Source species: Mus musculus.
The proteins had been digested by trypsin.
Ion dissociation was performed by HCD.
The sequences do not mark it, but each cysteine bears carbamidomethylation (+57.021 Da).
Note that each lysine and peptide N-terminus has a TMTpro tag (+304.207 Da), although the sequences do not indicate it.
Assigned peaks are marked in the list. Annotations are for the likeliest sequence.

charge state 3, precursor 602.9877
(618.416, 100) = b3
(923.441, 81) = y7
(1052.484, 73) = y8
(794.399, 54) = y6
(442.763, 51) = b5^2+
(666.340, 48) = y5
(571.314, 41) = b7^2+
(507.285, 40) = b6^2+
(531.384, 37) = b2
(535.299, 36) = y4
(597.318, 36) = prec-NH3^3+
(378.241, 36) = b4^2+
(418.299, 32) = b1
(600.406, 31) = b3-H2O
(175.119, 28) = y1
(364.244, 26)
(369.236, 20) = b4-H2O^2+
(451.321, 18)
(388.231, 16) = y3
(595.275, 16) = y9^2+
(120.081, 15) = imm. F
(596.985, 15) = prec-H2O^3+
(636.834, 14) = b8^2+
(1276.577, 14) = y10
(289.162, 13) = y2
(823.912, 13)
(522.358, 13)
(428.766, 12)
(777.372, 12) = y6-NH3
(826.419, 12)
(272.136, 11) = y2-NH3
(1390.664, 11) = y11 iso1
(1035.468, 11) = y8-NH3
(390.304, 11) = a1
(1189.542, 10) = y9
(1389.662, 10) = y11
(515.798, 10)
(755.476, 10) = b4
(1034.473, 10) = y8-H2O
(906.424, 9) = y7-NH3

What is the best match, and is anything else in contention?
ILSHEEQMFVNR
Confidence in the match: 0.99
Other contenders: none

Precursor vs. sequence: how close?
That is an error of -0.3 ppm, since the calculated m/z is 602.9879.